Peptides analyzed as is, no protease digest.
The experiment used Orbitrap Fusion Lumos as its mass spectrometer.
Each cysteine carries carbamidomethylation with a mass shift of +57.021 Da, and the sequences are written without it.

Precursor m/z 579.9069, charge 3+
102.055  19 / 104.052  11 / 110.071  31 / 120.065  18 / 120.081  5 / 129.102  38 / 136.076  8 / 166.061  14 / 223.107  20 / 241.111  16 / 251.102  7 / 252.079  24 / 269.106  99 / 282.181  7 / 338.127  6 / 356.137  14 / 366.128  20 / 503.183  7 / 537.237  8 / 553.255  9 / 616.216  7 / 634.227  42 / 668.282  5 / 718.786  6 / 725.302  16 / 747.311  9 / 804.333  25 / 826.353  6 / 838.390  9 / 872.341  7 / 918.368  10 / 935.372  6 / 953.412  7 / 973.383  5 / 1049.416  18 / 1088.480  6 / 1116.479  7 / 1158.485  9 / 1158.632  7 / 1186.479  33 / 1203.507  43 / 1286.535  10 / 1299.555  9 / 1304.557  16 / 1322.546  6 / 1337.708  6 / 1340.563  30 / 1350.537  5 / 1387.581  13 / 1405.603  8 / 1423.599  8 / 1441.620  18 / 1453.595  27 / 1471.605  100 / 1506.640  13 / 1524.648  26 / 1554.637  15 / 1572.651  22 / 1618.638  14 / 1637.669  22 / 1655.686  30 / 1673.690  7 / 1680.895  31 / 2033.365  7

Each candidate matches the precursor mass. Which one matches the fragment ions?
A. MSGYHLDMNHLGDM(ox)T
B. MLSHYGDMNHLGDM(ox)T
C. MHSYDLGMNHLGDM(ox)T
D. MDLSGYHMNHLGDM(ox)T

Choice C (MHSYDLGMNHLGDM(ox)T).

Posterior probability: 99%
Assignments: b13 = 1471.605, b2 = 269.106, b5 = 634.227, b10 = 1186.479, imm(H) = 110.071, b13-18 = 1453.595, b7 = 804.333, int. SYD = 366.128, y1-18 = 102.055, b9 = 1049.416, y1 = 120.065, a2 = 241.111, b14-64 = 1554.637, b3 = 356.137, b14 = 1618.638, imm(M) = 104.052, b11 = 1299.555, a10 = 1158.485, b6 = 747.311, y13-64 = 1405.603, imm(Y) = 136.076, int. HSYD = 503.183, b4-18^2+ = 251.102, b5-18 = 616.216, b8 = 935.372, b3-18 = 338.127, y9-18 = 973.383